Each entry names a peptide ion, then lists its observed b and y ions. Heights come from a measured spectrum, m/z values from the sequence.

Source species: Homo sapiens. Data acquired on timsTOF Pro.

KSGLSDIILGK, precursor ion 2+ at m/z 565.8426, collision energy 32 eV
-----
	204.134|82 = y2
	317.218|51 = y3
	430.302|62 = y4
	543.386|95 = y5
	588.299|68 = b6
	658.413|66 = y6
	701.383|63 = b7
	745.445|100 = y7
	814.467|78 = b8
	915.551|82 = y9
	927.551|66 = b9
	984.572|50 = b10
	1002.583|84 = y10
-----

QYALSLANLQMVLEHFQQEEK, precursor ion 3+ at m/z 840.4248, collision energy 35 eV
-----
	292.129|83 = b2
	363.166|72 = b3
	476.250|64 = b4
	533.257|66 = y4
	563.282|49 = b5
	661.315|44 = y5
	709.343|73 = y11++
	773.372|57 = y12++
	808.384|59 = y6
	829.914|66 = y13++
	922.454|67 = y15++
	945.442|100 = y7
	978.996|80 = y16++
	1022.512|69 = y17++
	1074.485|78 = y8
	1079.054|46 = y18++
	1102.589|49 = b10
	1114.573|57 = y19++
	1417.678|31 = y11
	1545.737|33 = y12
-----

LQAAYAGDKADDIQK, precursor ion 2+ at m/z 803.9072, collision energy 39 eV
-----
	242.150|32 = b2
	313.187|100 = b3
	384.224|79 = b4
	388.255|39 = y3
	503.282|72 = y4
	547.287|80 = b5
	618.309|51 = y5
	618.325|49 = b6
	675.346|55 = b7
	689.346|35 = y6
	790.373|32 = b8
	817.441|47 = y7
	918.468|39 = b9
	932.468|13 = y8
	989.490|77 = y9
	989.505|48 = b10
	1060.527|71 = y10
	1104.532|38 = b11
	1219.559|25 = b12
	1223.590|52 = y11
	1294.627|53 = y12
	1332.643|21 = b13
	1365.664|47 = y13
	1460.702|18 = b14
-----

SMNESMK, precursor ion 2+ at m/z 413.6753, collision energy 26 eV
-----
	219.080|57 = b2
	365.185|64 = y3
	494.228|100 = y4
	608.271|70 = y5
	739.311|54 = y6
-----